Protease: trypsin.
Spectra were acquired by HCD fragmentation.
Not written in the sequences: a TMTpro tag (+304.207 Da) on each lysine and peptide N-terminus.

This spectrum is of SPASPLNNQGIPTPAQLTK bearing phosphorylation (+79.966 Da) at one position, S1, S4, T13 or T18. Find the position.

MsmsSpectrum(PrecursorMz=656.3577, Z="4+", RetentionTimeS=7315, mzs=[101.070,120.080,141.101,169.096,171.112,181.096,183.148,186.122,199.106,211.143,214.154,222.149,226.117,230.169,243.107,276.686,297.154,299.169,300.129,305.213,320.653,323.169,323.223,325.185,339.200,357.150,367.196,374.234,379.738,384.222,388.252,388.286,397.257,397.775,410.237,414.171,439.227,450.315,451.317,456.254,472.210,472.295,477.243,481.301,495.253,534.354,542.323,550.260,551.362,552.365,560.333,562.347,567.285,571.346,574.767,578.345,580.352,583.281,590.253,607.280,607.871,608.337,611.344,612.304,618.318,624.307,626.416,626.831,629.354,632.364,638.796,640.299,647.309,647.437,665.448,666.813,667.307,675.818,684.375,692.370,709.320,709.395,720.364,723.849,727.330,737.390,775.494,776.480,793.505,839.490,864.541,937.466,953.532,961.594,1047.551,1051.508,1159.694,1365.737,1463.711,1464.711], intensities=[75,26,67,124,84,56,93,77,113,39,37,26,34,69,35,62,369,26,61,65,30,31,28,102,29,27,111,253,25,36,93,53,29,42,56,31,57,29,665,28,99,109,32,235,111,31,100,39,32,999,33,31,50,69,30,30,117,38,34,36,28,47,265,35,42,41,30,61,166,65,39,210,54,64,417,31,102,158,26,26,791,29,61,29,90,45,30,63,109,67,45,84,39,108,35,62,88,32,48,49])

site: S1 | peptide: S[Phospho]PASPLNNQGIPTPAQLTK. The signal assigned to b1+ at 472.210 and b3+ at 640.299 is compatible with S1 and not with S4. With the modification on S1 there is a fit to b1+ at 472.210, y8++ at 580.352 and b3+ at 640.299; with it on T13 there is not. For y6++ at 481.301, y2+ at 552.365 and y3+ at 665.448, S1 gives a match and placement on T18 gives none.

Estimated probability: 99%
Peak annotations:
* 101.070 = Imm-Q
* 141.101 = internal-PA-CO
* 169.096 = internal-PA
* 171.112 = internal-GI
* 181.096 = internal-PT-H2O
* 183.148 = internal-PL-CO
* 199.106 = internal-PT
* 211.143 = internal-PL
* 243.107 = internal-NQ
* 276.686 = y2++
* 297.154 = internal-PAQ
* 299.169 = internal-QGI
* 300.129 = internal-NQG
* 305.213 = cleaved tag
* 325.185 = internal-PLN
* 357.150 = internal-NNQ
* 367.196 = internal-PTPA
* 388.252 = y4-H2O++
* 397.257 = y4++
* 410.237 = internal-PAQL
* 414.171 = internal-NNQG
* 439.227 = internal-PLNN
* 451.317 = y1+
* 472.210 = b1+
* 472.295 = y6-H2O++
* 481.301 = y6++
* 495.253 = internal-PTPAQ
* 534.354 = y2-H2O+
* 542.323 = b3-H3PO4+
* 552.365 = y2+
* 567.285 = internal-PLNNQ
* 571.346 = y8-H2O++
* 580.352 = y8++
* 608.337 = internal-PTPAQL
* 612.304 = a3+
* 624.307 = internal-PLNNQG
* 629.354 = b4-H3PO4+
* 640.299 = b3+
* 647.437 = y3-H2O+
* 665.448 = y3+
* 709.320 = b4-H2O+
* 727.330 = b4+
* 775.494 = y4-H2O+
* 776.480 = y4-NH3+
* 793.505 = y4+
* 839.490 = b6-H3PO4+
* 864.541 = y5+
* 937.466 = b6+
* 953.532 = b7-H3PO4+
* 961.594 = y6+
* 1051.508 = b7+
* 1159.694 = y8+
* 1365.737 = b11-H3PO4+
* 1463.711 = b11+
* 1464.711 = b11+ M+1